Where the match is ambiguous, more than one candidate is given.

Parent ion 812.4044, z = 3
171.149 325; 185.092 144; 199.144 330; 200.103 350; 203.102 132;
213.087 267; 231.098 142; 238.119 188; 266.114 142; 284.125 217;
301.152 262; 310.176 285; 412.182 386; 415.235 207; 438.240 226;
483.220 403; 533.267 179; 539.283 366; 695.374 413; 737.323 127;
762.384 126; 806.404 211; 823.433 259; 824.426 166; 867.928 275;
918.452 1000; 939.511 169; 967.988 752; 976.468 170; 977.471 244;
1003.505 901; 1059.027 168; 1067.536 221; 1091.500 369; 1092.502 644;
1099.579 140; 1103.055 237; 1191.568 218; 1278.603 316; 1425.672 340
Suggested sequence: QTAQAISSNRYDYIQGVTGAYK with an M+1 precursor, very likely, 90%
Modifications: none | Molecular formula: C106H164N30O36 | Calculated mass: 2433.1925 Da | Matched intensity: 51% | Order not fixed by the main ion series: Q1-T2, I6-S7, S8-D12, Y13-I14, G16-V17, G19-A20, Y21-K22
Fragment ions:
200.10 → internal-AQ
213.09 → b2-NH3
284.13 → b3-NH3
301.15 → b3
310.18 → y2
412.18 → b4-NH3
438.24 → y4
483.22 → b5-NH3
539.28 → y5
695.37 → y7
823.43 → y8
867.93 → y15++
967.99 → y17++
1003.51 → y18++
1059.03 → y19-NH3++
1067.54 → y19++
1099.58 → y10
1103.06 → y20++

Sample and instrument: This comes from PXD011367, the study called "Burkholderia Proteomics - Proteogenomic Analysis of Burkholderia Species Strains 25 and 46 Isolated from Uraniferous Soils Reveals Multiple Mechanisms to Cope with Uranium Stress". The sample is from Burkholderia sp. H5.7(2011). The protease here was trypsin. The data come from Q Exactive.